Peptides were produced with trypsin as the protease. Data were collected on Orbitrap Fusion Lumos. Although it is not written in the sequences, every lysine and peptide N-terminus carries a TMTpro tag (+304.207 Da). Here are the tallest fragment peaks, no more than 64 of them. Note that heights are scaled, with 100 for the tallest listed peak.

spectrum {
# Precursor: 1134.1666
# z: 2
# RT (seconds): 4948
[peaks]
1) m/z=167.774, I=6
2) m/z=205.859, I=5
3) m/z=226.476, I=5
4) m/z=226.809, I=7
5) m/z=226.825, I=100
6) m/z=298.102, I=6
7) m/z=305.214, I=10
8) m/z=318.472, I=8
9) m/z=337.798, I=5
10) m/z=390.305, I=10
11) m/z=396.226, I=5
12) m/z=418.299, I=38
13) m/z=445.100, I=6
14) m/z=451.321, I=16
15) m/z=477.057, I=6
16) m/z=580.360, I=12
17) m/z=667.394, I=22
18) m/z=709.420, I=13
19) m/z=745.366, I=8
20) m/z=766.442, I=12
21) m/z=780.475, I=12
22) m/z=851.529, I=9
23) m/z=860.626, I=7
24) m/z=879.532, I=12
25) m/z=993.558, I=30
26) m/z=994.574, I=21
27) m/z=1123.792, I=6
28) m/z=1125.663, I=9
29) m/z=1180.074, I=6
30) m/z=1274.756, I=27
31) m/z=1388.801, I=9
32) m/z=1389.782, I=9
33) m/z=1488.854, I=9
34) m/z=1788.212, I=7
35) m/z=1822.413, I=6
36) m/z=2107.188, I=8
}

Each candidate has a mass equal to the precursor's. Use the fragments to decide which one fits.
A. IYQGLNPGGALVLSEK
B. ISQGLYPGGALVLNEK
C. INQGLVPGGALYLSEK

It is A, IYQGLNPGGALVLSEK.

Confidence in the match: 0.99
Matched peaks:
451.32 y1+
580.36 y2+
667.39 y3+
780.48 y4+
1274.76 y10+
418.30 b1+
709.42 b3+
766.44 b4+
879.53 b5+
993.56 b6+
1388.80 b11+
390.31 a1+
851.53 a5+
1125.66 precursor-NH3++
396.23 internal PGGAL
305.21 tag ion